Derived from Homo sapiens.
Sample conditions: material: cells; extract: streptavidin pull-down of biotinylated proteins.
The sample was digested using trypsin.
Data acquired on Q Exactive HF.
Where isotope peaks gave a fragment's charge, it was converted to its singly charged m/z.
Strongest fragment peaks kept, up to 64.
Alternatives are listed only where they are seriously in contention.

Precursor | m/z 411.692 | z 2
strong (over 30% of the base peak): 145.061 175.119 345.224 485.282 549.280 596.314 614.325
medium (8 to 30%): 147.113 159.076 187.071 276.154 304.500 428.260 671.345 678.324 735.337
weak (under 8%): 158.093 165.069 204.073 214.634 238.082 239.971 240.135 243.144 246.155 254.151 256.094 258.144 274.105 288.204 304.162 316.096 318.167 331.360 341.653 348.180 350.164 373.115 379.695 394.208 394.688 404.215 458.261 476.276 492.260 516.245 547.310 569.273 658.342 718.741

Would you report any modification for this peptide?
Yes, list oxidation on M5.

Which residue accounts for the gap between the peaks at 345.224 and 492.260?
Measured gap 147.036 versus residue mass 147.035: a match to methionine (M) with oxidation.

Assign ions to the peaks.
145.061 is b2; 158.093 is y1-NH3; 175.119 is y1; 256.094 is b3-H2O; 274.105 is b3; 288.204 is y2; 345.224 is y3; 379.695 is precursor-CH4SO++; 428.260 is y4-CH4SO; 485.282 is y5-CH4SO; 492.260 is y4; 549.280 is y5; 614.325 is y6-CH4SO; 671.345 is y7-CH4SO; 678.324 is y6; 735.337 is y7

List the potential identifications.
  SGEGM[+15.9949]GIR | 0.99